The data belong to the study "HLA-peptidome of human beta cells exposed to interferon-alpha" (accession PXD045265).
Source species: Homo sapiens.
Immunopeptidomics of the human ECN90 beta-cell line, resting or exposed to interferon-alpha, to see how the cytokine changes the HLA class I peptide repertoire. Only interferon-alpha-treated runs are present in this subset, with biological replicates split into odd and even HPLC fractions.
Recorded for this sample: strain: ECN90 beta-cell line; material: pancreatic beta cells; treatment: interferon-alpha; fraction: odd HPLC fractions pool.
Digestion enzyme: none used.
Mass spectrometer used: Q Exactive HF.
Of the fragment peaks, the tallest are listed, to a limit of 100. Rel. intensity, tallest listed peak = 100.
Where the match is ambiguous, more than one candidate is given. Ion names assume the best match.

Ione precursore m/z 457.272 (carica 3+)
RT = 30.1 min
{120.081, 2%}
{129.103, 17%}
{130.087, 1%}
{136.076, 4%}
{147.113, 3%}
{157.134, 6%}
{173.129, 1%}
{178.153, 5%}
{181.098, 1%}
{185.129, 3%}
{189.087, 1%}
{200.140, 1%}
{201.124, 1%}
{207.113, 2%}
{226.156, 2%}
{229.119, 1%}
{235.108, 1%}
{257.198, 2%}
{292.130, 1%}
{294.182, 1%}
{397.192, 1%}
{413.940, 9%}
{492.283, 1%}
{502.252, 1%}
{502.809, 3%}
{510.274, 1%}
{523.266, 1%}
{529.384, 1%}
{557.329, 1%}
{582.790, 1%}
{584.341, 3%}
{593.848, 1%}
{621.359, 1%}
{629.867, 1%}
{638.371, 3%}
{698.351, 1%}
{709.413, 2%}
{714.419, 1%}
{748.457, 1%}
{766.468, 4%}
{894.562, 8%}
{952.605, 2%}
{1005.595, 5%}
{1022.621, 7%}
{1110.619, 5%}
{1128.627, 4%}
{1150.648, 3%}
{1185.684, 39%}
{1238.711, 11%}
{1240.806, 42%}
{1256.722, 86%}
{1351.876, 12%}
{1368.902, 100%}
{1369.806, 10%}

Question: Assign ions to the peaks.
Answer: 147.11 y1 | 294.18 y2 | 397.19 y3 | 510.27 y4 | 638.37 y5 | 766.47 y6 | 894.56 y7 | 1022.62 y8 | 1185.68 y9 | 1256.72 y10 | 185.13 b2 | 129.10 y1-H2O | 130.09 y1-NH3 | 1005.60 y8-NH3 | 157.13 a2 | 1369.81 precursor | 207.11 AY-CO internal | 235.11 AY internal | 257.20 KK internal | 292.13 YQ internal | 120.08 immonium F | 136.08 immonium Y

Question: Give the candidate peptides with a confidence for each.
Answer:
1. IAYQKKKLCFK (confidence 0.99)

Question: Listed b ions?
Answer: b2.